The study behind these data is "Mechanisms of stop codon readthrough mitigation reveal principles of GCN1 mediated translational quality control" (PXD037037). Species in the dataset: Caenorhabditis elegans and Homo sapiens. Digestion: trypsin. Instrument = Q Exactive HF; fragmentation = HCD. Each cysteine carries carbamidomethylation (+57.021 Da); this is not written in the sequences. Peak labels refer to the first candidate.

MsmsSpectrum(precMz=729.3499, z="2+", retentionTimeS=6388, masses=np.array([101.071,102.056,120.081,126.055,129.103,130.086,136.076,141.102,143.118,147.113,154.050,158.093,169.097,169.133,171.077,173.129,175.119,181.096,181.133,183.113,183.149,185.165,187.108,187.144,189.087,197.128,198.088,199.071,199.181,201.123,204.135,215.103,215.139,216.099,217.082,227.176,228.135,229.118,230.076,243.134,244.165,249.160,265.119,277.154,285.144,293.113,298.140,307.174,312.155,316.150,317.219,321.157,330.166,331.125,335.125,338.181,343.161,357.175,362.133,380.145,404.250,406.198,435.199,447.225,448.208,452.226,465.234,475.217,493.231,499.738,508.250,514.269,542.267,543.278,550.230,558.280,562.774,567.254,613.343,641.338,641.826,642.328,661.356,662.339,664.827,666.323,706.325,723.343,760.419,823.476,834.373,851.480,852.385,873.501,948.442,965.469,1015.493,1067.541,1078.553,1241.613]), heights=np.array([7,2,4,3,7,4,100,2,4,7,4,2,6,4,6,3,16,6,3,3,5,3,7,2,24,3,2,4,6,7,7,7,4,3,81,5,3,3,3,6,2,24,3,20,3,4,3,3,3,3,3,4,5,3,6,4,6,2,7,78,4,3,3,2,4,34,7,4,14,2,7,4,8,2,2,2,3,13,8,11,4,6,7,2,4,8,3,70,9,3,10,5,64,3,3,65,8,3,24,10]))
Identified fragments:
y(1)+ +R 175.119
y(2)+ +Y 338.181
y(3)+ +N 452.226
y(4)+ +D 567.254
y(5)+ +V 666.323
y(6)+ +G 723.343
y(7)+ +E 852.385
y(8)+ +L 965.469
y(9)+ +L 1078.553
y(10)+ +Y 1241.613
b(2)+ +SE 217.082
b(3)+ +Y 380.145
b(4)+ +L 493.231
y(1)-NH3+ 158.093
y(2)-NH3+ 321.157
y(3)-NH3+ 435.199
y(4)-NH3+ 550.230
y(7)-H2O+ 834.373
y(8)-NH3+ 948.442
b(2)-H2O+ 199.071
b(3)-H2O+ 362.133
b(4)-H2O+ 475.217
a(2)+ 189.087
a(4)+ 465.234
int(VD-CO) 187.108
int(LL-CO) 199.181
int(VD) 215.103
int(LE-CO) 215.139
int(LL) 227.176
int(DN) 230.076
int(LE) 243.134
int(YL-CO) 249.160
int(EY-CO) 265.119
int(YL) 277.154
int(EY) 293.113
int(EYL) 406.198
Imm-E 102.056
Imm-Y 136.076
Assignment: SEYLLEGVDNYR, probability 0.99
Formula: C64H96N16O23
Theoretical neutral mass: 1456.6834 Da
Mass error: +1.3 ppm
Matched intensity: 73%
Precursor neutral mass: 1456.685 Da
Order not shown by the fragments: S1-E2